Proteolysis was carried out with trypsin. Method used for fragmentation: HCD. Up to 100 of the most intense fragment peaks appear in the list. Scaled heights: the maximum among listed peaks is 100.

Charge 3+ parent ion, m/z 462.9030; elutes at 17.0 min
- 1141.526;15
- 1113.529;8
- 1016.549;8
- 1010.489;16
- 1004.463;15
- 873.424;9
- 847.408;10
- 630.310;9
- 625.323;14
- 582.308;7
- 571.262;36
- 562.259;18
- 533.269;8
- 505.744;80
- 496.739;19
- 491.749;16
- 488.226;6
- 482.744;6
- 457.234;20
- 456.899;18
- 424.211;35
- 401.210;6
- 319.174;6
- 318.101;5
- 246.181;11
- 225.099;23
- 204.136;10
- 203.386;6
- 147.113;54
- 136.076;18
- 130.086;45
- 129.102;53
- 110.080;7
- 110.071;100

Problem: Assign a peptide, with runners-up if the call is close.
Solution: HSHSRIEYMVK (99%)

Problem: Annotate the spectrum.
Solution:
H immonium: 110.07
y1-H2O: 129.10
y1-NH3: 130.09
Y immonium: 136.08
y1: 147.11
b2: 225.10
y2: 246.18
b7++: 424.21
p-H2O+++: 456.90
p-NH3+++: 457.23
b8-H2O++: 496.74
b8++: 505.74
b9-H2O++: 562.26
b9++: 571.26
y10++: 625.32
b7: 847.41
b8: 1010.49
a9: 1113.53
b9: 1141.53

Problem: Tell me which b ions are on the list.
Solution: b2, b7, b8 and b9.

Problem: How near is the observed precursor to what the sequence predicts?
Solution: A theoretical m/z of 462.9031 puts the error at -0.2 ppm.